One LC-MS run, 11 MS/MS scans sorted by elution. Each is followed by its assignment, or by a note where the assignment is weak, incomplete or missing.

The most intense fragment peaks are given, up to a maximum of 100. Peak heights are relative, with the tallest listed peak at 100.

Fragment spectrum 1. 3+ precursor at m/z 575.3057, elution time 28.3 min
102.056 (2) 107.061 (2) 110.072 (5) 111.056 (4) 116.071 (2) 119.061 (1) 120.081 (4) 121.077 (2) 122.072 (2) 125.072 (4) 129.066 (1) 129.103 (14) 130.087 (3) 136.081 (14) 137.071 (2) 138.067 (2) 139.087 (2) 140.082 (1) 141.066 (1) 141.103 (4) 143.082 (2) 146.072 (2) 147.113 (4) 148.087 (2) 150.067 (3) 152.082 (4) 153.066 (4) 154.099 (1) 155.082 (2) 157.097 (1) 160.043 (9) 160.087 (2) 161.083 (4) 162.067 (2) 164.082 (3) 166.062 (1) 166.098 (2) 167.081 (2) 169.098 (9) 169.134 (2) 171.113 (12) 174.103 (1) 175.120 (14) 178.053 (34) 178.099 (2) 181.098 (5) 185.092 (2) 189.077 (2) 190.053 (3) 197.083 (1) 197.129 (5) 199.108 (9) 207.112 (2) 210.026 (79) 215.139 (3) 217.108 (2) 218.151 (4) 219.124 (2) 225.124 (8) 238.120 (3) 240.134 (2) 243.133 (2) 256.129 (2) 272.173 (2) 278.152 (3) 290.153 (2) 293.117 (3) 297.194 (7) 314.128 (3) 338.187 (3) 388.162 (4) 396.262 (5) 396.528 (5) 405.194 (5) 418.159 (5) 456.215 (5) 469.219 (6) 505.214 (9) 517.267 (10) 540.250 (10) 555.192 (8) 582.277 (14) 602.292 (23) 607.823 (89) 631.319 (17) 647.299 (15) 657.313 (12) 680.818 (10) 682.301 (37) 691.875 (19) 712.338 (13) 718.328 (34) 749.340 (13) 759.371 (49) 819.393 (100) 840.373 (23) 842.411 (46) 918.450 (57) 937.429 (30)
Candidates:
* AAPTPAPAKVTAGDDAAAK at M+1: 99%
Mods: none | Protein: Uncharacterized protein (CHLRE_17g735350v5, A0A2K3CRC2) | Protein positions: 12-30
Peak identities: {"b2-H2O": 125.072, "y1-H2O": 129.103, "y1-NH3": 130.087, "b2": 143.082, "y1": 147.113, "y2": 218.151, "b3": 240.134, "internal PAK": 297.194, "internal PAKV": 396.262, "y13^2+": 607.823, "y7": 647.299, "y15^2+": 691.875, "y8": 718.328, "y9": 819.393, "y10": 918.450}

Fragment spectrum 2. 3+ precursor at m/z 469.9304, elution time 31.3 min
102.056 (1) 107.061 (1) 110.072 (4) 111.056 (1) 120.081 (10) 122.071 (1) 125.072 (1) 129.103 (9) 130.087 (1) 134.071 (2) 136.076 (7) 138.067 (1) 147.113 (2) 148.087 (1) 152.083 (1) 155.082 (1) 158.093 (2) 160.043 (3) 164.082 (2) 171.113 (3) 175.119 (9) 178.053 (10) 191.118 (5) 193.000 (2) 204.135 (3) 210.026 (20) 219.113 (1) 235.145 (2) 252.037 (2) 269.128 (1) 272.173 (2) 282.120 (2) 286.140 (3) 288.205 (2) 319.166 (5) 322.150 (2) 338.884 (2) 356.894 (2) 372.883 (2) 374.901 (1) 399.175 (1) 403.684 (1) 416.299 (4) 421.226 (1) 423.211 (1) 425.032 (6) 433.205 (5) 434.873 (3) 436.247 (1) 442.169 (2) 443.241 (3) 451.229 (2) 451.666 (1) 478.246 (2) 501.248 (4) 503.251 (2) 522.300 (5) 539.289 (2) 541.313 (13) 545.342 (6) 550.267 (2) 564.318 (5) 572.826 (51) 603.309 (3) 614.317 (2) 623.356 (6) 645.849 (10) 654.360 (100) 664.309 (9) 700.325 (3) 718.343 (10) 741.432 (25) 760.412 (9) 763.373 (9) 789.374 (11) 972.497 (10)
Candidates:
* VYTRQDVEKLR at M+1: 99%
Mods: none
Peak identities: {"imm. E": 102.056, "imm. Y": 136.076, "y1-NH3": 158.093, "y1": 175.119, "a2": 235.145, "y2": 288.205, "y3": 416.299, "b7-NH3^2+": 423.211, "y8^2+": 522.300, "y4": 545.342, "y9-NH3^2+": 564.318, "y9^2+": 572.826, "y10-NH3^2+": 645.849, "y10^2+": 654.360, "y6-H2O": 741.432, "b6": 763.373}

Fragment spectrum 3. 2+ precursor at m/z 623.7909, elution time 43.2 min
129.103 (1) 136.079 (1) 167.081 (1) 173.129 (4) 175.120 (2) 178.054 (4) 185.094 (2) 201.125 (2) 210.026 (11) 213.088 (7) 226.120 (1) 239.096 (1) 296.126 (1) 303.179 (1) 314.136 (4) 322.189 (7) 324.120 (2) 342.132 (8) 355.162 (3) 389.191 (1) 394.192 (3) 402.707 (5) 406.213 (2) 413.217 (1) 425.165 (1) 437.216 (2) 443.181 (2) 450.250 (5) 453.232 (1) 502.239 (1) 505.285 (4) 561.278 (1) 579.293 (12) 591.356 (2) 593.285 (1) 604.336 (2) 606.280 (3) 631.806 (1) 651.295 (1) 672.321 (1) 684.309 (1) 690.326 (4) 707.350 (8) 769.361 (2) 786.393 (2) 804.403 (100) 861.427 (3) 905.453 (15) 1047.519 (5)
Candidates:
* (+26)-EGETPQEFAGR: 85%
Mods: an acetaldehyde adduct on the N-terminus | Protein: Glycerol-3-phosphate acyltransferase (CHLRE_06g273250v5, H9CTH0) | Protein positions: 351-361
Peak identities: {"y1": 175.120, "a2": 185.094, "b2": 213.088, "internal PQ": 226.120, "y3": 303.179, "a3": 314.136, "b3-H2O": 324.120, "b3": 342.132, "internal PQE": 355.162, "y7-NH3^2+": 394.192, "y7^2+": 402.707, "b4-H2O": 425.165, "b4": 443.181, "y4": 450.250, "y8^2+": 453.232, "y5-H2O": 561.278, "y5": 579.293, "y6-NH3": 690.326, "y6": 707.350, "y7-H2O": 786.393, "y7": 804.403, "y8": 905.453}

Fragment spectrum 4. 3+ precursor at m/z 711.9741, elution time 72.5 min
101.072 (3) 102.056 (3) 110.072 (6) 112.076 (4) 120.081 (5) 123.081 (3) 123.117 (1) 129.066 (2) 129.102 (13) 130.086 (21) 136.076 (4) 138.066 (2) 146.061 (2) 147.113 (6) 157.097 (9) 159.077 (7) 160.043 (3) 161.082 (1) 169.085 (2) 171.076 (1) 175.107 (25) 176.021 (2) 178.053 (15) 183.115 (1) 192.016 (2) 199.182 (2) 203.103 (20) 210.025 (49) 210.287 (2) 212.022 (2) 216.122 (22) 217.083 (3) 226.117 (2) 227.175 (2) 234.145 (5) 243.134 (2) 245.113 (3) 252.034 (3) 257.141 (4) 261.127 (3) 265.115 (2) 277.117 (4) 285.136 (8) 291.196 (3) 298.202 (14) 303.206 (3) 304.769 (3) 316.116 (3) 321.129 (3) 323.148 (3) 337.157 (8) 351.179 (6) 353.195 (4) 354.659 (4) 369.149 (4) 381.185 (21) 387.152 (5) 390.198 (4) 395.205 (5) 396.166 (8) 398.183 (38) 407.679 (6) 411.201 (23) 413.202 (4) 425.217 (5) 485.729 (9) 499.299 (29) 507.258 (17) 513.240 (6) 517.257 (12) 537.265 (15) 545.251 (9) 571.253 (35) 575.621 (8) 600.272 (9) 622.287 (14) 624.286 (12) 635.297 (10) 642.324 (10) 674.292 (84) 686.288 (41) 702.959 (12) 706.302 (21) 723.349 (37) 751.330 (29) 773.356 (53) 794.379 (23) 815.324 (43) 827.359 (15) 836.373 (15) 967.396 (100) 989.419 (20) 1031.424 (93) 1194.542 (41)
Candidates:
* TTPYHFEVQSEEDW(kyn)M(ox)SK: 90%
Mods: oxidation to kynurenine on W14 and oxidation on M15 | Protein: Uncharacterized protein (CHLRE_09g398700v5, A0A2K3DCZ6) | Protein positions: 250-266
Peak identities: {"imm. Q": 101.072, "imm. E": 102.056, "imm. H": 110.072, "imm. F": 120.081, "y1-H2O": 129.102, "y1-NH3": 130.086, "imm. Y": 136.076, "y1": 147.113, "a2": 175.107, "b2": 203.103, "y2": 234.145, "y3": 381.185, "internal PYH": 398.183, "y4-CH4SO": 507.258, "internal PYHF": 545.251, "y4": 571.253, "b5": 600.272, "y5-CH4SO": 622.287, "internal PYHFE": 674.292, "y5": 686.288, "precursor-NH3^3+": 706.302, "y6-CH4SO": 751.330, "y6": 815.324, "y13-H2O^2+": 827.359, "y8-CH4SO": 967.396}

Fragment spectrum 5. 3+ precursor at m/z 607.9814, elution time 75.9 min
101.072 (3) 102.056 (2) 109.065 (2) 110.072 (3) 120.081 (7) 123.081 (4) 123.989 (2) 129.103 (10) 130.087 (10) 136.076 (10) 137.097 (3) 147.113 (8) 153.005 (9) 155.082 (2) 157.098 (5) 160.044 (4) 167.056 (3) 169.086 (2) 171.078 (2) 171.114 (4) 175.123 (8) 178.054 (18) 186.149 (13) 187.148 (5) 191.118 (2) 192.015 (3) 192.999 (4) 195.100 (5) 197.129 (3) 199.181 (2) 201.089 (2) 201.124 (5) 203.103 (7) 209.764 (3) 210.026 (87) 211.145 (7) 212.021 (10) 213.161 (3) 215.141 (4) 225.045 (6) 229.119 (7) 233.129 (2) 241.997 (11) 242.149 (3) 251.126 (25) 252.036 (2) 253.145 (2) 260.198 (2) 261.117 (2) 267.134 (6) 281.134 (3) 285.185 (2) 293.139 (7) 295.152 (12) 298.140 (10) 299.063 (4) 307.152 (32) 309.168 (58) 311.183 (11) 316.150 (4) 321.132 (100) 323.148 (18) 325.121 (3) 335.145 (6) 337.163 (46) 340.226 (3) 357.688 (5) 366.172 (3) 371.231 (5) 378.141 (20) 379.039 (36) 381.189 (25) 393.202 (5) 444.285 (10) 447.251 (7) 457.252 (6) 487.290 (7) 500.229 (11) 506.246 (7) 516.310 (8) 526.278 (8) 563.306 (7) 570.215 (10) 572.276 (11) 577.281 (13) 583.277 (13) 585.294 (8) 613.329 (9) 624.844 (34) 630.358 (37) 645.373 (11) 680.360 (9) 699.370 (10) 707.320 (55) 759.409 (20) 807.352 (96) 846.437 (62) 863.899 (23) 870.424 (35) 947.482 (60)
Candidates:
* TTLDSLTAATSENQQLK at M+1: 99%
Mods: none | Protein: Uncharacterized protein (CHLRE_03g196900v5, A8IWT7) | Protein positions: 177-193
Peak identities: {"imm. Q": 101.072, "imm. E": 102.056, "y1-H2O": 129.103, "y1-NH3": 130.087, "y1": 147.113, "b2": 203.103, "y2": 260.198, "y3-NH3": 371.231, "b5-H2O": 500.229, "y4": 516.310, "b6-H2O": 613.329, "y5": 630.358, "y6": 759.409, "y7": 846.437, "y8": 947.482}

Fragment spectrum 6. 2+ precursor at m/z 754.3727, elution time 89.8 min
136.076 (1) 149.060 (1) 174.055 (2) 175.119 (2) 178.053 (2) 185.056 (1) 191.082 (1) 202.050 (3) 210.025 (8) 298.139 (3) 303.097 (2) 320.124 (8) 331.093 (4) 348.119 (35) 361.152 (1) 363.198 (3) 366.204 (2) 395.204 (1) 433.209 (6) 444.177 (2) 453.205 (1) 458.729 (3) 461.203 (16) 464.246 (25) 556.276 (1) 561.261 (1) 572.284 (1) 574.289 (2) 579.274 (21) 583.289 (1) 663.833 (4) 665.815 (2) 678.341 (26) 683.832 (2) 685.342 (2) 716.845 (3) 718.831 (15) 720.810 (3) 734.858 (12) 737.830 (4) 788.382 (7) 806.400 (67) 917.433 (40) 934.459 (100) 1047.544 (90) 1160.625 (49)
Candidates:
* W(diox)ELLQQVDTSTR: 90%
Mods: dioxidation on W1 | Protein: Keratin, type II cytoskeletal 1 (KRT1, P04264) | Protein positions: 212-223
Peak identities: {"y1": 175.119, "a1": 191.082, "a2": 320.124, "b2": 348.119, "y3": 363.198, "a3": 433.209, "y8-H2O^2+": 458.729, "b3": 461.203, "y4": 464.246, "b4-H2O": 556.276, "y5-H2O": 561.261, "b4": 574.289, "y5": 579.274, "y6": 678.341, "y7": 806.400, "y8-NH3": 917.433, "y8": 934.459, "y9": 1047.544, "y10": 1160.625}

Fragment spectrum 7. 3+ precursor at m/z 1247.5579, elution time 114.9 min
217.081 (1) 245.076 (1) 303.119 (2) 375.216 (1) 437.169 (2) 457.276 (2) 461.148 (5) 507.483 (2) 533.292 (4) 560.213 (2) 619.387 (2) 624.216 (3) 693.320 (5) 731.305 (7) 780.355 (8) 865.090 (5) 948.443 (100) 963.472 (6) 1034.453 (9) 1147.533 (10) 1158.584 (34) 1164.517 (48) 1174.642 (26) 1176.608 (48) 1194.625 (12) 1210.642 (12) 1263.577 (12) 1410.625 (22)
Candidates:
* EASEGEM(ox)KGVLAYTDEDVVSSDFVTDPASC(cam)TVDAK at M+2: 60%
Peak identities: {"internal SE": 217.081, "internal DE": 245.076, "internal SSDF": 437.169, "internal TDED": 461.148, "y5": 533.292, "y6": 693.320, "y7": 780.355, "y9": 948.443, "b10": 1034.453, "b11": 1147.533, "y11": 1164.517, "y12": 1263.577}

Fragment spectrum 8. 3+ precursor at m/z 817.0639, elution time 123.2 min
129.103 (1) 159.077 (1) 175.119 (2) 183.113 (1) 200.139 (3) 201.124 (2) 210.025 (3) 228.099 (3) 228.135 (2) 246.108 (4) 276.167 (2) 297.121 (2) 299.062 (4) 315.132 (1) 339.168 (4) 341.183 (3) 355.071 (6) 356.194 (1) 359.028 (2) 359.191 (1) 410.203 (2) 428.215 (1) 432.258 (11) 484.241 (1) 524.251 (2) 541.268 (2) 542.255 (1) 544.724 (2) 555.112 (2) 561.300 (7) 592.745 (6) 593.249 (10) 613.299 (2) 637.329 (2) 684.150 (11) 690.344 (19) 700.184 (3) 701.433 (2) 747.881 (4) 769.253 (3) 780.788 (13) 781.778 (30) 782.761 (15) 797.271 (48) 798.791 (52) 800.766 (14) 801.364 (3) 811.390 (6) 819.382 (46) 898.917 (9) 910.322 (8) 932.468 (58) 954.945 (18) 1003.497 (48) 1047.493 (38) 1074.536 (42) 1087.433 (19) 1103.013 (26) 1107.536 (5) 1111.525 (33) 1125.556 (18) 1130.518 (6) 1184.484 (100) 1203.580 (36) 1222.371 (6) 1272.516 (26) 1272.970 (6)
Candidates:
* QVQGQLGEDLGVEAALEEEGVTR with a sodium ion in place of a proton (+21.982 Da) (unlocalised): 90%
Protein: Glycoside hydrolase (CHLRE_03g171050v5, A0A2K3DX29) | Protein positions: 455-477
Peak identities: {"y1": 175.119, "internal VT-H2O": 183.113, "a2": 200.139, "internal VT": 201.124, "b2": 228.135, "y2": 276.167, "b3-NH3": 339.168, "b3": 356.194, "y7^2+": 410.203, "internal QLGE": 428.215, "y4": 432.258, "b5-NH3": 524.251, "b5": 541.268, "y5": 561.300, "y11^2+": 613.299, "b6-NH3": 637.329, "y6": 690.344, "y14^2+": 747.881, "y7-H2O": 801.364, "precursor-NH3^3+": 811.390, "y7": 819.382, "y8": 932.468, "y18^2+": 954.945, "y9": 1003.497, "y20^2+": 1047.493, "y10": 1074.536, "y21-NH3^2+": 1103.013, "b11-H2O": 1107.536, "y21^2+": 1111.525, "b11": 1125.556}

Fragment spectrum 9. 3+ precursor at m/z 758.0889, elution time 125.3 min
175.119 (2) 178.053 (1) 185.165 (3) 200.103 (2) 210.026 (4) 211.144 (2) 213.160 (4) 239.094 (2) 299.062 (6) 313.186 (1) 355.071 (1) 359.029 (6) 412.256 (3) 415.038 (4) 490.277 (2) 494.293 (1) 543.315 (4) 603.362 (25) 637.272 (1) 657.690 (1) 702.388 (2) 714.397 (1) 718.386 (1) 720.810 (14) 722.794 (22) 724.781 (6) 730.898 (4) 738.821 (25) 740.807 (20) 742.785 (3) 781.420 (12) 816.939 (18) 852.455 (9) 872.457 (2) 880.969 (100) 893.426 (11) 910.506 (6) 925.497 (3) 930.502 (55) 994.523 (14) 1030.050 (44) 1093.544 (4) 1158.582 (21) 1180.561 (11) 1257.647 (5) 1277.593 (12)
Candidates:
* VLAQVGAATGSSLERLDLPAFR at M+1: 99%
Mods: none | Protein: EF-hand domain-containing protein (CHLRE_15g641250v5, A8JHJ4) | Protein positions: 141-162
Peak identities: {"y1": 175.119, "a2": 185.165, "internal AQ": 200.103, "internal LP": 211.144, "b2": 213.160, "internal LAQ": 313.186, "b4": 412.256, "y4": 490.277, "y8^2+": 494.293, "y5": 603.362, "y12^2+": 702.388, "y6": 718.386, "y13^2+": 730.898, "y14^2+": 781.420, "y15^2+": 816.939, "y16^2+": 852.455, "y17-NH3^2+": 872.457, "y17^2+": 880.969, "y18^2+": 930.502, "y19^2+": 994.523, "y20^2+": 1030.050}

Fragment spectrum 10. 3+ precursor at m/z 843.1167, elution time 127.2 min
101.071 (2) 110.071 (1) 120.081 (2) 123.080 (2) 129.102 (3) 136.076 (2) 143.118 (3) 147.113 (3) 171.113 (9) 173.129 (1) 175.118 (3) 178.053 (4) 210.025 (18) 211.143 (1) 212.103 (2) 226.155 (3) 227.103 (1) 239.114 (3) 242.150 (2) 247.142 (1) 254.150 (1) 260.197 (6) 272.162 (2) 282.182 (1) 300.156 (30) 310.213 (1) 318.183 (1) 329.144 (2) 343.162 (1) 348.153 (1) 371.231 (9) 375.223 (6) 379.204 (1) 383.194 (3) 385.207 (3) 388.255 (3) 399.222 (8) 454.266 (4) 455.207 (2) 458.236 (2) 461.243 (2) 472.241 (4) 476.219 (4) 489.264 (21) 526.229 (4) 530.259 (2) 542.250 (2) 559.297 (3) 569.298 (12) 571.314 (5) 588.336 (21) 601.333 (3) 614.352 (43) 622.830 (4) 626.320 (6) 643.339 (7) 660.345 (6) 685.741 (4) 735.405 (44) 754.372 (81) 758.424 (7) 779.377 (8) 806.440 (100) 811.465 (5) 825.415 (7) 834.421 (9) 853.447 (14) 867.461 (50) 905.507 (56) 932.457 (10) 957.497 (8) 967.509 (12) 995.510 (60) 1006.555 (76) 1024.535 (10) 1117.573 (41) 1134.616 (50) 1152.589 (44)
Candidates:
* VAEVPKDLN(deam)GQLQQTVAFVNDLK: 80%
Peak identities: {"imm. Q": 101.071, "imm. F": 120.081, "y1-H2O": 129.102, "a2": 143.118, "y1": 147.113, "b2": 171.113, "internal PK": 226.155, "internal QL": 242.150, "internal FV": 247.142, "y2": 260.197, "a3": 272.162, "b3": 300.156, "internal VAF": 318.183, "internal VND": 329.144, "internal NDL": 343.162, "a4": 371.231, "y3": 375.223, "b4": 399.222, "internal EVPK": 454.266, "y4-NH3": 472.241, "y4": 489.264, "y10-NH3^2+": 559.297, "y5-NH3": 571.314, "y5": 588.336, "y11-H2O^2+": 622.830, "y6": 735.405, "y7": 806.440, "y8": 905.507, "b9": 967.509, "y9": 1006.555, "b10": 1024.535, "y10": 1134.616, "b11": 1152.589}

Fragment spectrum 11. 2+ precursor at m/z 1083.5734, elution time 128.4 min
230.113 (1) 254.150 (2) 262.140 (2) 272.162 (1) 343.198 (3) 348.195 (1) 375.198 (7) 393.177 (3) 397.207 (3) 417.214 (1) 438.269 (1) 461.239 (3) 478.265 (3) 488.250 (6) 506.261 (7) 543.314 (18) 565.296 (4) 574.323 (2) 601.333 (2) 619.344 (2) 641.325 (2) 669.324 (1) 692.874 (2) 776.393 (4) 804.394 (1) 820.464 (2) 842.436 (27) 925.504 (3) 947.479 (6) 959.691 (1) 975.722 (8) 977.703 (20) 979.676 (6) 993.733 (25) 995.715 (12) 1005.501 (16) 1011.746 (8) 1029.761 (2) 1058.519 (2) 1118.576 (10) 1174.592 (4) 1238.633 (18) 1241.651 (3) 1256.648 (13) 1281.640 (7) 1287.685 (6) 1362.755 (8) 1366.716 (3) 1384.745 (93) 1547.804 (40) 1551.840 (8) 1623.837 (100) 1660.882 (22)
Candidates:
* LSAAYLYPLVQPVADPALDK + a sodium ion in place of a proton (+21.982 Da) (site open): 90%
Protein: Uncharacterized protein (CHLRE_09g405500v5, A0A2K3DF70) | Protein positions: 227-246
Peak identities: {"internal SAA": 230.113, "b3-H2O": 254.150, "y2": 262.140, "b3": 272.162, "b4": 343.198, "internal SAAY": 393.177, "internal PALD": 397.207, "internal PLVQ": 438.269, "a5": 478.265, "b5-H2O": 488.250, "b5": 506.261, "y5": 543.314, "b6-H2O": 601.333, "b6": 619.344, "y13^2+": 692.874, "y9": 947.479, "y10-NH3": 1058.519, "y12": 1287.685, "y13": 1384.745, "y14": 1547.804, "b15": 1623.837, "y15": 1660.882}

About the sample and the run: The sample material stems from Chlamydomonas reinhardtii. The sample: material: isolated lipid droplets; treatment: nitrogen starvation; genotype: abhd1-1 knockout. Proteins were cut into peptides with trypsin. Which instrument? Q Exactive HF.